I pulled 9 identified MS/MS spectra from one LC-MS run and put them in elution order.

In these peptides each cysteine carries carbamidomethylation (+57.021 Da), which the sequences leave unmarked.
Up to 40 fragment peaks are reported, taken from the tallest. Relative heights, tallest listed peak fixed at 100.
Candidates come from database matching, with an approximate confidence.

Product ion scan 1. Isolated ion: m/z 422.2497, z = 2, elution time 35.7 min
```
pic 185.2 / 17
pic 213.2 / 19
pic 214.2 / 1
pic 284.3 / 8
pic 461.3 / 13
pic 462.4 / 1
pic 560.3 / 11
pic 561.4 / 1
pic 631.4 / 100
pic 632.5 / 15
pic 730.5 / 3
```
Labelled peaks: 185.2 -> a2 | 213.2 -> b2 | 284.3 -> b3 | 461.3 -> y4 | 462.4 -> y4+i | 560.3 -> y5 | 561.4 -> y5+i | 631.4 -> y6 | 632.5 -> y6+i | 730.5 -> y7
Possible sequences:
- IVAVGQEK - 99%
Mods: none
Calculated monoisotopic mass: 842.4862 Da
Mass error: -1.6 ppm
Bond coverage: 4 of 7

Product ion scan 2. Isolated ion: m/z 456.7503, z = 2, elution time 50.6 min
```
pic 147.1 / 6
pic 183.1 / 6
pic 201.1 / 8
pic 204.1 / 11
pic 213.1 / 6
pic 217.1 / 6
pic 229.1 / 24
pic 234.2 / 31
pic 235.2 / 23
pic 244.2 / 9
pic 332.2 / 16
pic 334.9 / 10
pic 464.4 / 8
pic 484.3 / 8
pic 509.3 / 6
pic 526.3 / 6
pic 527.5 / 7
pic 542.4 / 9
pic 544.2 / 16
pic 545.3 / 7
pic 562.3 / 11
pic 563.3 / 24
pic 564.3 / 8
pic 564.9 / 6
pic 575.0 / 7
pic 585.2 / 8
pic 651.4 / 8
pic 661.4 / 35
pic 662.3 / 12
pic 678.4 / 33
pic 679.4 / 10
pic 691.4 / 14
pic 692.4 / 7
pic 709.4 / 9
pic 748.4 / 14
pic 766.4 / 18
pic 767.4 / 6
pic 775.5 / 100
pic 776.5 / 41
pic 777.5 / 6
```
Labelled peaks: 147.1 -> y1 | 204.1 -> y2 | 217.1 -> b2-H2O | 235.2 -> b2 | 332.2 -> b3-H2O | 464.4 -> y4 | 562.3 -> b5 | 563.3 -> y5 | 564.3 -> y5+i | 661.4 -> y6-NH3 | 662.3 -> y6-NH3+i | 678.4 -> y6 | 679.4 -> y6+i | 691.4 -> b6-H2O | 709.4 -> b6 | 748.4 -> b7-H2O | 766.4 -> b7 | 767.4 -> b7+i | 775.5 -> y7 | 776.5 -> y7+i
Possible sequences:
- HPDVIFGK - 99%
Mods: none
Calculated monoisotopic mass: 911.4865 Da
Mass error: -0.5 ppm
Bond coverage: 7 of 7

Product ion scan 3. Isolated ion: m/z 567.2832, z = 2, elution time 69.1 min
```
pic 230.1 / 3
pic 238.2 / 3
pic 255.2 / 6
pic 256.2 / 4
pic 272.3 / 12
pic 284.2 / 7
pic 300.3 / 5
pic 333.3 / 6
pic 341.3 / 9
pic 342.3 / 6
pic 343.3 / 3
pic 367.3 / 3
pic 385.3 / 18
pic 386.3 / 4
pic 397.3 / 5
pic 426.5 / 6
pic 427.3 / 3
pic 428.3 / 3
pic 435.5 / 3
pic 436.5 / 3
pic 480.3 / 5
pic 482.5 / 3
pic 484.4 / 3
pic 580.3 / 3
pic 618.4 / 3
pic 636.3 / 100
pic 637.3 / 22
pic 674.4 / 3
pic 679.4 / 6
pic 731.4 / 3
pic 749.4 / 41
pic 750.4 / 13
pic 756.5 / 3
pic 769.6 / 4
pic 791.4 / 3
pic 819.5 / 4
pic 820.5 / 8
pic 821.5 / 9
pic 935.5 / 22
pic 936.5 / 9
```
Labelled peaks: 333.3 -> y3 | 367.3 -> b3-H2O | 385.3 -> b3 | 386.3 -> b3+i | 480.3 -> b4-H2O | 618.4 -> y6-H2O | 636.3 -> y6 | 637.3 -> y6+i | 731.4 -> y7-H2O | 749.4 -> y7 | 750.4 -> y7+i | 935.5 -> y8 | 936.5 -> y8+i
Possible sequences:
- TPWISSEASR - 90%
Mods: none
Calculated monoisotopic mass: 1132.5513 Da
Mass error: +0.5 ppm
Bond coverage: 4 of 9

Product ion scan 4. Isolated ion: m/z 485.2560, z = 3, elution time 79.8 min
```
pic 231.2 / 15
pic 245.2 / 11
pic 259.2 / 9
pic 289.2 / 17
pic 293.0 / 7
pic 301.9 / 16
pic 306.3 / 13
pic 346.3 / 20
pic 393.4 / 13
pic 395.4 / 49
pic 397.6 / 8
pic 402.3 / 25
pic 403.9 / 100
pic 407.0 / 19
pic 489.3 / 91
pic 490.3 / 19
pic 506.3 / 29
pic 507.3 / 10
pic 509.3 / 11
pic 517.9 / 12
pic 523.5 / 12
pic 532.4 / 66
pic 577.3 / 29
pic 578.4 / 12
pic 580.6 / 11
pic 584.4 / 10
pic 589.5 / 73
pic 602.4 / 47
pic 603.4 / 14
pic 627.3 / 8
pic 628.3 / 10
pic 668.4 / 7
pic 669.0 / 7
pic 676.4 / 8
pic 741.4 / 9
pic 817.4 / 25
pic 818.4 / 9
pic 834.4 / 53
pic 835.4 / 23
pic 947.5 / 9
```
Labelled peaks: 245.2 -> y4(2+) | 259.2 -> b2-H2O | 289.2 -> y2 | 301.9 -> y5(2+) | 393.4 -> y10(3+) | 397.6 -> y7-H2O(2+) | 402.3 -> y3 | 407.0 -> y7(2+) | 489.3 -> y4 | 490.3 -> y4+i | 517.9 -> b9-H2O(2+) | 523.5 -> y9-H2O(2+) | 532.4 -> y9(2+) | 580.6 -> y10-H2O(2+) | 584.4 -> y5-H2O | 589.5 -> y10(2+) | 602.4 -> y5 | 603.4 -> y5+i | 834.4 -> b7-H2O | 835.4 -> b7-H2O+i | 947.5 -> b8-H2O
Possible sequences:
- EFNNHPILSLNR - 99%
Mods: none
Calculated monoisotopic mass: 1452.7474 Da
Mass error: -0.8 ppm
Bond coverage: 7 of 11

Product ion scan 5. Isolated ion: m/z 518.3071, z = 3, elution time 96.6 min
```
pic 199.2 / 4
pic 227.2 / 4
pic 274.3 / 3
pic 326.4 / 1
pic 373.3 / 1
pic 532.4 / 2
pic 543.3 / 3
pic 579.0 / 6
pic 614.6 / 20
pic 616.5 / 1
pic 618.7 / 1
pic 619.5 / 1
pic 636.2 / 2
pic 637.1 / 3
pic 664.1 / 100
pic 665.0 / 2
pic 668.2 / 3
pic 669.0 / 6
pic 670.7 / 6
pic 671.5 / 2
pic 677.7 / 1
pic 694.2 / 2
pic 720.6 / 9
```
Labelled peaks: 227.2 -> b2 | 274.3 -> y3-NH3 | 543.3 -> y10(2+) | 579.0 -> y11(2+) | 614.6 -> y12(2+) | 664.1 -> y13(2+) | 720.6 -> y14(2+)
Possible sequences:
- ILVAAIERAPDLSGK - 90%
Mods: none
Calculated monoisotopic mass: 1551.8984 Da
Mass error: +0.7 ppm
Bond coverage: 5 of 14

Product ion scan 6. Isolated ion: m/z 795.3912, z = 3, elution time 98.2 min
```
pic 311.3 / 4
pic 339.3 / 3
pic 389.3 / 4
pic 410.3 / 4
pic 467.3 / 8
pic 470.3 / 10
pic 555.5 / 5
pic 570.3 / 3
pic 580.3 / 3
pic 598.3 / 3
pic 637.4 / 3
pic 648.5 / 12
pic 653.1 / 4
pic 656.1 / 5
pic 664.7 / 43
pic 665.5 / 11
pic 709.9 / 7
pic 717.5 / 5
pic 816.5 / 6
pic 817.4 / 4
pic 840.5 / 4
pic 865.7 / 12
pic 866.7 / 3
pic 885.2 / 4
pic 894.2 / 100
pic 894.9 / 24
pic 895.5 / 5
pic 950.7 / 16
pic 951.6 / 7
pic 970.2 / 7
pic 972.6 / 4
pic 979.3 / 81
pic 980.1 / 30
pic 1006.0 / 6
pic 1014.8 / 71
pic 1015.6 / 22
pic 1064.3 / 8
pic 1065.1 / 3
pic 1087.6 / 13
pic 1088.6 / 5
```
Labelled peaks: 339.3 -> b4-H2O | 410.3 -> b5-H2O | 467.3 -> b6-H2O | 470.3 -> y4 | 555.5 -> y10(2+) | 580.3 -> b7-H2O | 598.3 -> b7 | 637.4 -> b8-H2O | 648.5 -> y12(2+) | 840.5 -> y8 | 865.7 -> y16(2+) | 894.2 -> y17(2+) | 950.7 -> y18(2+) | 979.3 -> y19(2+) | 1014.8 -> y20(2+) | 1064.3 -> y21(2+)
Possible sequences:
- EGAVAGIGFDGDADRIGVVDHTGR - 90%
Mods: none
Calculated monoisotopic mass: 2383.1516 Da
Mass error: +0.1 ppm
Bond coverage: 10 of 23

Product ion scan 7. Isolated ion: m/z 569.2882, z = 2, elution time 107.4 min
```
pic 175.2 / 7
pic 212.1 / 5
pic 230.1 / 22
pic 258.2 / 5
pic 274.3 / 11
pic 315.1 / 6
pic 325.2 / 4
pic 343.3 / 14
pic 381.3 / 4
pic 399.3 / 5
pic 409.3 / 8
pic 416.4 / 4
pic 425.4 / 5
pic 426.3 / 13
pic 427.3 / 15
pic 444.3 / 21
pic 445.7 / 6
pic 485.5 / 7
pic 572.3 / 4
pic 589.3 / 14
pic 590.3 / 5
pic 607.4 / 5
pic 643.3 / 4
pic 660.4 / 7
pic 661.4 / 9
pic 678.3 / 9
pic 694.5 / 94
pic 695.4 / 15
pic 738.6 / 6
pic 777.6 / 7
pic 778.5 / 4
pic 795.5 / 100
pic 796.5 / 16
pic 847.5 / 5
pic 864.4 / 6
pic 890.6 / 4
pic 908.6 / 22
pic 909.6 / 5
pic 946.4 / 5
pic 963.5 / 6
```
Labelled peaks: 175.2 -> y1 | 212.1 -> b2-H2O | 230.1 -> b2 | 274.3 -> y2 | 315.1 -> a3 | 325.2 -> b3-H2O | 343.3 -> b3 | 426.3 -> b4-H2O | 427.3 -> b4-NH3 | 444.3 -> b4 | 589.3 -> b5-H2O | 607.4 -> b5 | 660.4 -> b6-H2O | 661.4 -> b6-NH3 | 678.3 -> b6 | 694.5 -> y5 | 695.4 -> y5+i | 777.6 -> y6-H2O | 795.5 -> y6 | 796.5 -> y6+i | 847.5 -> b7-NH3 | 864.4 -> b7 | 890.6 -> y7-H2O | 908.6 -> y7 | 909.6 -> y7+i | 946.4 -> b8-NH3 | 963.5 -> b8
Possible sequences:
- DNLTYAWVR - 99%
Mods: none
Calculated monoisotopic mass: 1136.5615 Da
Mass error: +0.3 ppm
Bond coverage: 7 of 8

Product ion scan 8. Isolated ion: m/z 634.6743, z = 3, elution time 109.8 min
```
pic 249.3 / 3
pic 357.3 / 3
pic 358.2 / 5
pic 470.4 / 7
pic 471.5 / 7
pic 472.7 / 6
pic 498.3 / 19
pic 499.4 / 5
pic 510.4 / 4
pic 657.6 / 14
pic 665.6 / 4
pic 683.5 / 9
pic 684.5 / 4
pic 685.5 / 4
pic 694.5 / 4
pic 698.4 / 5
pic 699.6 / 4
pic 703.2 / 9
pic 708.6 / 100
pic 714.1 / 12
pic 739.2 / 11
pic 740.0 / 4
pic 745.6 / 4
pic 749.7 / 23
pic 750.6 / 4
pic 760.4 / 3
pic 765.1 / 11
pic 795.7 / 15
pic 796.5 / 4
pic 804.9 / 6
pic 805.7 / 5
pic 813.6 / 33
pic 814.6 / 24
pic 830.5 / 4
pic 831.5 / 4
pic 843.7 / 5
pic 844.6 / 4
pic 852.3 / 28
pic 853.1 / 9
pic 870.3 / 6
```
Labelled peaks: 498.3 -> y4 | 499.4 -> y4+i | 683.5 -> y6 | 684.5 -> y6+i | 703.2 -> b12(2+) | 739.2 -> y12(2+) | 795.7 -> y13(2+) | 830.5 -> y7 | 852.3 -> y14(2+)
Possible sequences:
- AQLLFHM[Oxidation]TNFGQPIIR - 99%
Mods: oxidation on M7
Calculated monoisotopic mass: 1900.9982 Da
Mass error: +1.5 ppm
Bond coverage: 6 of 15

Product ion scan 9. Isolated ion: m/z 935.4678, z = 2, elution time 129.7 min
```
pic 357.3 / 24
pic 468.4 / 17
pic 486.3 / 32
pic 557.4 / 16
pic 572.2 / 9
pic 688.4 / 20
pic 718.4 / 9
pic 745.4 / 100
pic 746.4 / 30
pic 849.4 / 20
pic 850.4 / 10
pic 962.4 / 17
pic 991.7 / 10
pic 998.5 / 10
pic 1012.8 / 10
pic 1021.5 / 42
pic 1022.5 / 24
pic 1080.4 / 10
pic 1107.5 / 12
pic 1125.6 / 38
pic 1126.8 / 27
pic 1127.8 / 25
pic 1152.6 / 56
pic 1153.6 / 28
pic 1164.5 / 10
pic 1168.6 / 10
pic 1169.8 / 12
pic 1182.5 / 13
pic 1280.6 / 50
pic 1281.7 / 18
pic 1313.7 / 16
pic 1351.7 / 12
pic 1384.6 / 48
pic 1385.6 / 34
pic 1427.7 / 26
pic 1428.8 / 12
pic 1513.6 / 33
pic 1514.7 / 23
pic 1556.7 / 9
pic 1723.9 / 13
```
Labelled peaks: 357.3 -> y3 | 486.3 -> y4 | 557.4 -> y5 | 572.2 -> b5-H2O | 688.4 -> y6 | 718.4 -> b6 | 745.4 -> y7 | 746.4 -> y7+i | 849.4 -> b7 | 850.4 -> b7+i | 962.4 -> b8 | 1021.5 -> y9 | 1022.5 -> y9+i | 1107.5 -> b9-H2O | 1125.6 -> b9 | 1126.8 -> b9+i | 1152.6 -> y10 | 1153.6 -> y10+i | 1164.5 -> b10-H2O | 1182.5 -> b10 | 1280.6 -> y11 | 1281.7 -> y11+i | 1313.7 -> b11 | 1384.6 -> b12 | 1385.6 -> b12+i | 1427.7 -> y12 | 1428.8 -> y12+i | 1513.6 -> b13 | 1514.7 -> b13+i | 1556.7 -> y13 | 1723.9 -> b15 or y15-NH3
Possible sequences:
- EALEFQMLYGMAEPIK - 90%
Mods: none
Calculated monoisotopic mass: 1868.9052 Da
Mass error: +8.4 ppm
Bond coverage: 11 of 15

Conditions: The sample: organism: Bdellovibrio bacteriovorus; material: cells; extract: sucrose gradient top fraction (soluble cytosolic proteins); method: LTQ Orbitrap Velos, CID, 120 min stepped gradient. Proteolysis was carried out with trypsin. Peptides were fragmented with CID. Fragments were measured at unit resolution, so match them within 0.5 m/z.